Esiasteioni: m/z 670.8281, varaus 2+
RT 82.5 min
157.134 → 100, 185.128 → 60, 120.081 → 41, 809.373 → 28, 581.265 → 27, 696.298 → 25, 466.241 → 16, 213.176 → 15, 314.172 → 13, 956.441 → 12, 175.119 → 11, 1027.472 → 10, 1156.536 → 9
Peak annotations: 120.081 [imm F] | 157.134 [a2] | 175.119 [y1] | 185.128 [b2] | 314.172 [b3] | 466.241 [y4] | 581.265 [y5] | 696.298 [y6] | 809.373 [y7] | 956.441 [y8] | 1027.472 [y9] | 1156.536 [y10]
Best hit: ALEAFLDDAYGR
Probability: 0.99
PTMs: none
Chemical formula: C60H89N15O20
Mass error: +0.6 ppm
Share of listed intensity explained: 96%
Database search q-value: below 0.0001
Measured neutral mass: 1339.642 Da
Order not fixed by the main ion series: A1-L2, A9-G11

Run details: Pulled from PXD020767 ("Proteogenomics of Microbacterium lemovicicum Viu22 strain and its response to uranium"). Species sampled: Microbacterium sp. LEw-1055. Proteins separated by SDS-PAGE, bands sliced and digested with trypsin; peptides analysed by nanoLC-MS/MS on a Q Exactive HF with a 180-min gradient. Sample conditions: strain: Viu22. Protease for the digest: trypsin. Spectra were acquired on Q Exactive HF.